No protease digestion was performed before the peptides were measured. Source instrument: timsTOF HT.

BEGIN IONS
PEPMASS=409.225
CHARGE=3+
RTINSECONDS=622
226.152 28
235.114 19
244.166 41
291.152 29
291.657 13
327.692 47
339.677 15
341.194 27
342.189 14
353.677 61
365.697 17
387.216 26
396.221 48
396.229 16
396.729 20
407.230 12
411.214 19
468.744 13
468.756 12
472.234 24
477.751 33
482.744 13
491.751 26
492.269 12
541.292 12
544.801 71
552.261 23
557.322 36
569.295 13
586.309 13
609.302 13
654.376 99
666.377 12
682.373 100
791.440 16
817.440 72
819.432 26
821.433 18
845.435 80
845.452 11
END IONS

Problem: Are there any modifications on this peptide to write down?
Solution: None.

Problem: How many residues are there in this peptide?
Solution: It has 10 residues.

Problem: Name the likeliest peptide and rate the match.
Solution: HPSRMPIYPK
Posterior probability: 0.99
Other contenders: none found

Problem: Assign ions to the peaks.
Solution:
  244.17 y2
  341.19 int PSR
  353.68 b6++
  407.23 y3
  472.23 int PSRM
  482.74 b8-H2O++
  491.75 b8++
  544.80 y9++
  682.37 int PSRMPI
  791.44 a7
  819.43 b7